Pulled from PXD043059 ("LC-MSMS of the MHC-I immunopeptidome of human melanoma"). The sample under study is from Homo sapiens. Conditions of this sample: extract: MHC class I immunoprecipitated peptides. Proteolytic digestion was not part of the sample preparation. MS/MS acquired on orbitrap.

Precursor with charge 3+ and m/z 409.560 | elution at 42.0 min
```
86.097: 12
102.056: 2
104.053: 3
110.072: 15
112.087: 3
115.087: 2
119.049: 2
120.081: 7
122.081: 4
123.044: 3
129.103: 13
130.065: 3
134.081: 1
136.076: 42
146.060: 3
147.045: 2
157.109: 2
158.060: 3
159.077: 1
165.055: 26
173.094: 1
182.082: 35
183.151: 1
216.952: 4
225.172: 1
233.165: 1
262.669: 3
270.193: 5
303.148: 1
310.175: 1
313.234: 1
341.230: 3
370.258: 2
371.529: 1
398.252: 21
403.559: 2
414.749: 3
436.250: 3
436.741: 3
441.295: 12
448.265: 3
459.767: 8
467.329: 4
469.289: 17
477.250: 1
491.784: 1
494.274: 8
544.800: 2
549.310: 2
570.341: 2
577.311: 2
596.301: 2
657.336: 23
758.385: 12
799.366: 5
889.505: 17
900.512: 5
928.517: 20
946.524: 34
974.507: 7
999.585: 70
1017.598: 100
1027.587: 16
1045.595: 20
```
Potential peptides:
#1 RLAGATYRGVY [confident]
Molecular formula: C55H87N17O15 | Monoisotopic mass: 1225.6568 Da | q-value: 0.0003 | From protein: Uncharacterized aarF domain-containing protein kinase 5 (ADCK5, Q3MIX3) | Organism: Homo sapiens | Measured neutral mass: 1225.658 Da | Residues the ladder does not order: R1-L2
Assigned peaks: 86.097 [Imm-L/I], 112.087 [Imm-R-17], 136.076 [Imm-Y], 173.094 [internal-AT], 182.082 [y1], 270.193 [b2], 313.234 [a3], 341.230 [b3], 370.258 [a4], 398.252 [b4], 403.559 [prec-18^3+], 436.250 [b8-18^2+], 436.741 [b8-17^2+], 441.295 [a5], 469.289 [b5], 477.250 [y4-17], 494.274 [y4], 570.341 [b6], 657.336 [y5], 758.385 [y6], 889.505 [b8], 928.517 [b9-18], 946.524 [b9], 1017.598 [a10], 1027.587 [b10-18], 1045.595 [b10]